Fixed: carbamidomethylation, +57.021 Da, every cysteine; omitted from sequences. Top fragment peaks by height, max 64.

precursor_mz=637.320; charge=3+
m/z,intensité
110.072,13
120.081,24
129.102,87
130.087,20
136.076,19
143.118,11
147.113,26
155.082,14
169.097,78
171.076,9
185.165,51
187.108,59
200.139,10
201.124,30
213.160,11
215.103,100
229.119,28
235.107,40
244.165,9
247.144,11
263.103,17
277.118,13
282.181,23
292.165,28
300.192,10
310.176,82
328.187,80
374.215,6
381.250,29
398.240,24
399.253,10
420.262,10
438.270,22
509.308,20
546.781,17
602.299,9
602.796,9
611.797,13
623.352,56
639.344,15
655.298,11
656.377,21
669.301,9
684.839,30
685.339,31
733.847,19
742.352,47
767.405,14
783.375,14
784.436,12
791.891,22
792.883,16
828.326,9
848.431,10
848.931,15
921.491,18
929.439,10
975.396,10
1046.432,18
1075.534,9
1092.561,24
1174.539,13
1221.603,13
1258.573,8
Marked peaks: 147.113 is y1, 310.176 is y2, 438.270 is y3, 509.308 is y4, 656.377 is y5, 784.436 is y6, 921.491 is y7, 1092.561 is y9, 546.781 is y9++, 1221.603 is y10, 684.839 is y11++, 742.352 is y12++, 791.891 is y13++, 848.431 is y14++, 215.103 is b2, 328.187 is b3, 129.102 is y1-H2O, 130.087 is y1-NH3, 292.165 is y2-H2O, 420.262 is y3-H2O, 639.344 is y5-NH3, 767.405 is y6-NH3, 1075.534 is y9-NH3, 602.299 is y10-H2O++, 602.796 is y10-NH3++, 783.375 is y13-NH3++, 187.108 is a2, 300.192 is a3, 185.165 is int. LV-CO, 200.139 is int. AK, 201.124 is int. DL-CO, 213.160 is int. LV, 229.119 is int. DL, 235.107 is int. DF-CO, 263.103 is int. DF, 277.118 is int. FE, 110.072 is imm H, 120.081 is imm F, 136.076 is imm Y, 685.339 is y11++ M+1, 848.931 is y14++ M+1
Assignment: VDLVDFEGNHQFAKYK
Certainty: 99%
Not ruled out: none in contention
Formula: C88H128N22O26; Intensity explained: 73%; Protein match: Ficolin-1 (FCN1, O00602); Neutral mass: 1908.938 Da

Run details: Sample species: Homo sapiens. Proteolysis: trypsin. Fragmentation was carried out by HCD.